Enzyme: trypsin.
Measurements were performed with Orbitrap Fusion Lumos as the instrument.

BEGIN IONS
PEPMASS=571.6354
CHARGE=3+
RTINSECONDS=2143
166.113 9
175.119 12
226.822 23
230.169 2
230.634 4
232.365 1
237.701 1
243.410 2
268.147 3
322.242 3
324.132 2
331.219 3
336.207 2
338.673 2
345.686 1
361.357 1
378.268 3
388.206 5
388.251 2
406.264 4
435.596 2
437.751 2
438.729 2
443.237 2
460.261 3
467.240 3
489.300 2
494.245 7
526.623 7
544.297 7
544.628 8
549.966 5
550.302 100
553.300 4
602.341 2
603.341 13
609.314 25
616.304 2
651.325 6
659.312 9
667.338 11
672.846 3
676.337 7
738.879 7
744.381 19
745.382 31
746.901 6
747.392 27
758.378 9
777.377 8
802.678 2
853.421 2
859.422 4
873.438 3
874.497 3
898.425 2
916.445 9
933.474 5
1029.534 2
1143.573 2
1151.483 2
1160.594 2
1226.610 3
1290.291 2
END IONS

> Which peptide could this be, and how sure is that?
* (+304.21)-TM(+15.99)NLGTVSEERR (99%)

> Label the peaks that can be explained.
m/z 550.302: p-CH4SO^3
m/z 603.341: b3-CH4SO
m/z 175.119: y1
m/z 667.338: b3
m/z 916.445: y8-NH3
m/z 758.378: y6-NH3
m/z 166.113: y2^2
m/z 659.312: y5-NH3
m/z 676.337: y5
m/z 933.474: y8
m/z 388.206: y6^2
m/z 406.264: b1
m/z 230.634: y3^2
m/z 553.300: b2
m/z 859.422: y7-NH3
m/z 874.497: b6-CH4SO
m/z 331.219: y2
m/z 378.268: a1
m/z 460.261: y3
m/z 467.240: y8^2
m/z 489.300: b2-CH4SO
m/z 1029.534: y9-NH3
m/z 338.673: y5^2
m/z 443.237: y3-NH3
m/z 1143.573: y10-NH3
m/z 1160.594: y10
m/z 438.729: y7^2